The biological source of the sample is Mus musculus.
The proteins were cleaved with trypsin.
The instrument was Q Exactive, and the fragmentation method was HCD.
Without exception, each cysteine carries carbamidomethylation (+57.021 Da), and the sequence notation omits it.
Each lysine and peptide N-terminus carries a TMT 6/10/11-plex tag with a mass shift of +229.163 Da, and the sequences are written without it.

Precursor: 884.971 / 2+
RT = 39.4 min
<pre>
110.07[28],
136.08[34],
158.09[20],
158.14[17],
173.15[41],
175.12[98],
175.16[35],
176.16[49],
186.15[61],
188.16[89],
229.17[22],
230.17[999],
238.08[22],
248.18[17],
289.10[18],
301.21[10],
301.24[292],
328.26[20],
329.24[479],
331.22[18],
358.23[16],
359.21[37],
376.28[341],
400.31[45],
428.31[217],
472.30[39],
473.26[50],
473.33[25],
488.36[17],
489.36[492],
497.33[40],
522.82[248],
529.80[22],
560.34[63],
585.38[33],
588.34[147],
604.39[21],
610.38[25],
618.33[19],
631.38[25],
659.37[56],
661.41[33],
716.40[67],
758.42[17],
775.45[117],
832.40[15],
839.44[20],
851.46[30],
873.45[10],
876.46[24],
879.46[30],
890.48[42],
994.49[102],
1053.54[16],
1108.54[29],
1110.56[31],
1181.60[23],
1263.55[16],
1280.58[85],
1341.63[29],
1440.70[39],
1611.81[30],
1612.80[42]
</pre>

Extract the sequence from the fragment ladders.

The neutral mass of the precursor (m/z 884.971, 2+) is 1767.927 Da.

Series: y; read from: C-terminus; start: water plus a proton (19.018):
y1 376.28: +357.26 = K(+229.16)
y2 489.36: +113.08 = L/I
y3 604.39: +115.03 = D
y4 661.41: +57.02 = G
y5 775.45: +114.04 = N
y6 890.48: +115.03 = D
y7 1053.54: +163.06 = Y
y8 1110.56: +57.02 = G
y9 1181.60: +71.04 = A
y10 1341.63: +160.03 = C(+57.02)
y11 1440.70: +99.07 = V
Taking the last y ion from MH+ leaves 328.23 = V with the terminal +229.16

The b ladder begins at 1.007 (a proton) and is read from the N-terminus:
b1 329.24: +328.23 = V with the terminal +229.16
b2 428.31: +99.07 = V
b3 588.34: +160.03 = C(+57.02)
b4 659.37: +71.03 = A
b5 716.40: +57.03 = G
b6 879.46: +163.06 = Y
b7 994.49: +115.03 = D
b8 1108.54: +114.05 = N
b10 1280.58: +172.04 = a gap, perhaps D + G
The whole peptide (MH+ - H2O) lies 470.34 above the last b ion, matching a gap, perhaps K(+229.16) + L/I

The peptide VVCAGYDNGDIK is the match, with a theoretical mass of 1767.923 Da. The steps do not tell L from I, so the letters chosen there are not shown by the ladders.

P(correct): 99%
Fragment assignments: 136.08: immonium Y | 230.17: tag ion | 289.10: internal-CAG | 301.24: a1 | 329.24: b1 | 376.28: y1 | 400.31: a2 | 428.31: b2 | 489.36: y2 | 560.34: a3 | 588.34: b3 | 604.39: y3 | 631.38: a4 | 659.37: b4 | 661.41: y4 | 716.40: b5 | 758.42: y5-17 | 775.45: y5 | 851.46: a6 | 873.45: y6-17 | 876.46: precursor-17^2+ | 879.46: b6 | 890.48: y6 | 994.49: b7 | 1053.54: y7 | 1108.54: b8 | 1110.56: y8 | 1181.60: y9 | 1263.55: b10-17 | 1280.58: b10 | 1341.63: y10 | 1440.70: y11